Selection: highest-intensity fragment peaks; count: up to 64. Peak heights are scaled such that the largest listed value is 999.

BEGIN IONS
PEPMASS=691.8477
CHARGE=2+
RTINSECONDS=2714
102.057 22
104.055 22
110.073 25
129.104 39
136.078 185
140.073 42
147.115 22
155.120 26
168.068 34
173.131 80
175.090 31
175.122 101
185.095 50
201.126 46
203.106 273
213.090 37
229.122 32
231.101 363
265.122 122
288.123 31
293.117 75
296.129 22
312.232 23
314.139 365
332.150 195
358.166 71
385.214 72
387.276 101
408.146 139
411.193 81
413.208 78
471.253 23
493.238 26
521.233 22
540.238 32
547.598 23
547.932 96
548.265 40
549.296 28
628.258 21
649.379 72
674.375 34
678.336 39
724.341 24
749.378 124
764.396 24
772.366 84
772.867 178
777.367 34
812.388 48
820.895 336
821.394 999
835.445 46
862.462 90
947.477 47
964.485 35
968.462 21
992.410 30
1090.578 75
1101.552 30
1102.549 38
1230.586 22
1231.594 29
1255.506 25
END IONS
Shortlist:
1. YEDLLAETETAK 99%
Formula: C60H95N13O24 | Intensity explained: 19% | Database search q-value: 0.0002 | Order not fixed by the main ion series: Y1-E2, T8-A11
Fragment matches: 147.115 -> y1 | 549.296 -> y5 | 678.336 -> y6 | 749.378 -> y7 | 862.462 -> y8 | 1090.578 -> y10 | 293.117 -> b2 | 408.146 -> b3 | 521.233 -> b4 | 129.104 -> y1-H2O | 201.126 -> y2-NH3 | 265.122 -> a2 | 493.238 -> a4 | 102.057 -> E immonium | 136.078 -> Y immonium
Probably co-isolated: TETVPPTDEHEADFDIVR (3+), giving 175.122 -> y1 | 231.101 -> b2 | 332.150 -> b3 | 387.276 -> y3 | 649.379 -> y5 | 835.445 -> y7 | 964.485 -> y8 | 1101.552 -> y9 | 1230.586 -> y10

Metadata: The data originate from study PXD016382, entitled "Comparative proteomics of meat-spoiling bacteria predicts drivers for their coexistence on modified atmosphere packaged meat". The sample: material: bacterial cells; medium: meat simulation medium; time: exponential growth phase. The peptides come from proteins digested with trypsin. MS instrument: Q Exactive HF-X | fragmentation: HCD.